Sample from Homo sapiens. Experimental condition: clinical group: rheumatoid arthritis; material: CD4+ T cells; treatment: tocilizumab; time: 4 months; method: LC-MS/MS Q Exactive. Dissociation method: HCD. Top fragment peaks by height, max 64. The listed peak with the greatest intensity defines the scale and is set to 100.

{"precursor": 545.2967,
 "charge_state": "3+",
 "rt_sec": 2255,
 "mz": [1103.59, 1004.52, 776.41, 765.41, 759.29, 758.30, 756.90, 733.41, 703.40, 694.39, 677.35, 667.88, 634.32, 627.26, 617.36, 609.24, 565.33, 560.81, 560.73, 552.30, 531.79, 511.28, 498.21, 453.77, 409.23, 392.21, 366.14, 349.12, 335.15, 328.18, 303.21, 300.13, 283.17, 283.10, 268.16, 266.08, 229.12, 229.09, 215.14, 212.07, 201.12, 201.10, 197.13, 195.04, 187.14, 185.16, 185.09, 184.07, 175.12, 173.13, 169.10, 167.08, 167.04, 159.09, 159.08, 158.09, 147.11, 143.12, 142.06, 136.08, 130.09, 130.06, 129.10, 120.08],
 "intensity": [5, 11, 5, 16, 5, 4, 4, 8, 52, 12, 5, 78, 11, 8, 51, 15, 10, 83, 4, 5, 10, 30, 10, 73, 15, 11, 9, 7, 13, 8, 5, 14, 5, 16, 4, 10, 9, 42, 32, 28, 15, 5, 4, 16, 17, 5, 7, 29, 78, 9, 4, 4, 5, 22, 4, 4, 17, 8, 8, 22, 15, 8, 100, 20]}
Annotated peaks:
  175.12 y1
  409.23 y3
  565.33 y4
  283.17 y4^2
  453.77 y7^2
  511.28 y8^2
  560.81 y9^2
  617.36 y10^2
  667.88 y11^2
  703.40 y12^2
  229.09 b2
  300.13 b3
  158.09 y1-NH3
  677.35 y5-NH3
  776.41 y6-NH3
  1004.52 y8-NH3
  1103.59 y9-NH3
  552.30 y9-NH3^2
  694.39 y12-H2O^2
  212.07 b2-NH3
  283.10 b3-NH3
  201.10 a2
  187.14 internal-TI-CO
  197.13 internal-TI-H2O
  201.12 internal-DL-CO
  215.14 internal-TI
  229.12 internal-DL
  328.18 internal-IVD
Rank 1: NNATIVDLVERPHR, high
Modifications: none
Molecular formula: C69H116N24O22
Share of listed intensity explained: 61%
Bonds covered: 9 of 13
Organism: Homo sapiens
Measured neutral mass: 1632.868 Da
Order taken from the database: L8-E10, P12-H13